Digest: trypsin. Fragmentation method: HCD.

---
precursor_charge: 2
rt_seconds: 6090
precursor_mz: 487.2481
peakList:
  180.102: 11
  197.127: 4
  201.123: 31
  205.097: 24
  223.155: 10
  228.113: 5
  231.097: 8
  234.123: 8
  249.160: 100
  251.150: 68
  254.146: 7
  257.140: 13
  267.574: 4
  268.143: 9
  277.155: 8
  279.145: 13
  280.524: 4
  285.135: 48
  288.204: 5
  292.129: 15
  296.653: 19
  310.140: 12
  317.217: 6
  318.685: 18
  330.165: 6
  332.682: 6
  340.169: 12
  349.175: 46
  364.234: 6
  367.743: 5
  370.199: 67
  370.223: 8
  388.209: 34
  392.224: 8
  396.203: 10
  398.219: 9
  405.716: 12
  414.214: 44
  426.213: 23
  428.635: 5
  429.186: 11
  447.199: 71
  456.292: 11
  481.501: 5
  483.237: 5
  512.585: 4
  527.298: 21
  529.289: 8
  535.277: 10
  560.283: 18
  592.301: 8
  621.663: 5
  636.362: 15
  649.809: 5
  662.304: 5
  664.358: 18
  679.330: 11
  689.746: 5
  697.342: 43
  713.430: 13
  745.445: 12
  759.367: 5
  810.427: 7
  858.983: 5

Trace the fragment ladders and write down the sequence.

Given a precursor m/z of 487.2481 and a charge of 2+, the neutral mass equals 972.482 Da.

y series, read from the C-terminus, starting from water plus a proton (19.018):
y(n) 310.140: +291.122 = tentatively Q + Y, order unknown
y(n) 447.199: +137.059 = H
y(n) 560.283: +113.084 = L/I
y(n) 697.342: +137.059 = H
y(n) 810.427: +113.085 = L/I
Gap from the last y ion to MH+: 163.06 = Y

b-ion series, N-terminus onward, starting at 1.007 (a proton):
b2 277.155: +276.148 = tentatively L/I + Y, order unknown
b3 414.214: +137.059 = H
b4 527.298: +113.084 = L/I
b5 664.358: +137.060 = H
Subtract the last b ion from the whole peptide (MH+, less water): 291.12 = tentatively Q + Y, order unknown

The steps fix YLHLH<291.122>, where a mass stands for residues that they leave open. I and L are not distinguished.

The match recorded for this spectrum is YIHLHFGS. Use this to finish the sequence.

291.122 Da is FGS, whose residues add up to 291.122.
Its calculated mass is 972.482 Da, and the precursor gives 972.482.

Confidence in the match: confident
Peak labels:
internal-FG: 205.097
internal-IH-CO: 223.155
a(2): 249.160
internal-IH: 251.150
internal-HF-CO: 257.140
b(2): 277.155
internal-HF: 285.135
y(3)-H2O: 292.129
y(3): 310.140
b(5)++: 332.682
y(6)-H2O++: 340.169
y(6)++: 349.175
internal-IHL: 364.234
internal-HLH: 388.209
b(3)-H2O: 396.203
internal-LHF: 398.219
y(7)++: 405.716
b(3): 414.214
y(4)-H2O: 429.186
y(4): 447.199
b(4): 527.298
internal-HLHF: 535.277
y(5): 560.283
a(5): 636.362
b(5): 664.358
y(6)-H2O: 679.330
y(6): 697.342
y(7): 810.427